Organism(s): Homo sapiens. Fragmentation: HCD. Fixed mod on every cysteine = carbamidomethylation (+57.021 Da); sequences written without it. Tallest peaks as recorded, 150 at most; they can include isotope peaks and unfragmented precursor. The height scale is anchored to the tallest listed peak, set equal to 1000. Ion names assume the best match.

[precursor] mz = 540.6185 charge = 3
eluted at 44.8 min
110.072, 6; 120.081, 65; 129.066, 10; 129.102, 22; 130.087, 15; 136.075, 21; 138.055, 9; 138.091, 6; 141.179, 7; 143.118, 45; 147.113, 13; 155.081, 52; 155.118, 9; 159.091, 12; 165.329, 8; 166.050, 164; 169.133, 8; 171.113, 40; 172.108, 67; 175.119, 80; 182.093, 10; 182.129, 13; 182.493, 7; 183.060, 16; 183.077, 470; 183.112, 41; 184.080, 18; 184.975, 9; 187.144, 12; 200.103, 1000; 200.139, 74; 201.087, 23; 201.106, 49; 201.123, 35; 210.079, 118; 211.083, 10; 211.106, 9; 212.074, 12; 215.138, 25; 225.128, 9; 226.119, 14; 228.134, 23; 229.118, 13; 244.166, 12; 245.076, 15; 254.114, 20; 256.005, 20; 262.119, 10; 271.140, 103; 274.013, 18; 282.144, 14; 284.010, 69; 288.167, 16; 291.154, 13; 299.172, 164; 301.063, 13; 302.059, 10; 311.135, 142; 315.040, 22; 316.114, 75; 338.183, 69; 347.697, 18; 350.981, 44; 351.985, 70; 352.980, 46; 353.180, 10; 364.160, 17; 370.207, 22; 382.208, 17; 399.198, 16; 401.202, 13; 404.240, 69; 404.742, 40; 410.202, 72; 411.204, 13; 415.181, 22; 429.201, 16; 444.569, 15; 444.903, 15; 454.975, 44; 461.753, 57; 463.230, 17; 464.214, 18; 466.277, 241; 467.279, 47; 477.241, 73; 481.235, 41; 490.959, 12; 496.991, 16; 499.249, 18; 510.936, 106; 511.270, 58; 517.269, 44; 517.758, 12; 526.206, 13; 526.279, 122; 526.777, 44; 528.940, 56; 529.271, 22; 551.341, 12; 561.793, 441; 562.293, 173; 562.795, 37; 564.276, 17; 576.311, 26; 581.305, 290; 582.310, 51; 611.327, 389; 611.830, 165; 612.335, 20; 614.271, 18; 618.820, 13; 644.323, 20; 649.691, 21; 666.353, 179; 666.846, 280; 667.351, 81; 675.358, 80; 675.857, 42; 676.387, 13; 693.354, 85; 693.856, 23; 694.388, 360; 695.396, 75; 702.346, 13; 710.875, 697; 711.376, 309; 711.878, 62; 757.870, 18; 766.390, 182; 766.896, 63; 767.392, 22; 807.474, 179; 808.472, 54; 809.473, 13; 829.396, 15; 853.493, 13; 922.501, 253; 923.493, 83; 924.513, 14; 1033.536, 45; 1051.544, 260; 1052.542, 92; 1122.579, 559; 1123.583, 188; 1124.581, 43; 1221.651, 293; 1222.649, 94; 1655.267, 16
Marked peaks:
175.119  y1+ +R
338.183  y2+ +Y
466.277  y3+ +K
581.305  y4+ +D
291.154  y4++
694.388  y5+ +L
347.697  y5++
807.474  y6+ +I
404.240  y6++
922.501  y7+ +D
461.753  y7++
1051.544  y8+ +E
526.279  y8++
1122.579  y9+ +A
561.793  y9++
1221.651  y10+ +V
611.327  y10++
675.358  y11++ +Q
710.875  y12++ +A
200.103  b2+ +AQ
271.140  b3+ +A
399.198  b4+ +Q
225.128  y3-NH3++
564.276  y4-NH3+
1033.536  y8-H2O+
517.269  y8-H2O++
517.758  y8-NH3++
666.353  y11-H2O++
666.846  y11-NH3++
766.390  y13-NH3++
182.093  b2-H2O+
183.077  b2-NH3+
254.114  b3-NH3+
172.108  a2+
143.118  internal VA-CO
171.113  internal VA
200.139  internal QV-CO
201.087  internal AE
201.123  internal DI-CO
228.134  internal QV
229.118  internal DI
245.076  internal ED
299.172  internal AQV
316.114  internal AED
370.207  internal AQVA
415.181  internal VAED
429.201  internal AEDI
136.075  imm. Y
184.080  b2-NH3+ isotope
201.106  b2+ isotope
404.742  y6++ isotope
467.279  y3+ isotope
526.777  y8++ isotope
562.293  y9++ isotope
562.795  y9++ 2nd isotope
582.310  y4+ isotope
611.830  y10++ isotope
612.335  y10++ 2nd isotope
667.351  y11-NH3++ isotope
675.857  y11++ isotope
695.396  y5+ isotope
711.376  y12++ isotope
711.878  y12++ 2nd isotope
766.896  y13-NH3++ isotope
767.392  y13-NH3++ 2nd isotope
808.472  y6+ isotope
809.473  y6+ 2nd isotope
1052.542  y8+ isotope
1123.583  y9+ isotope
1124.581  y9+ 2nd isotope
1222.649  y10+ isotope
Top hit: AQAQVAEDILDKYR (99%)
Chemical formula: C70H114N20O24
Calculated mass: 1618.8315 Da
Backbone bonds with an ion: 12 of 13
Protein: GTPase-activating protein and VPS9 domain-containing protein 1 (GAPVD1, Q14C86)
Location: 1024-1037
Order not shown by the fragments: A1-Q2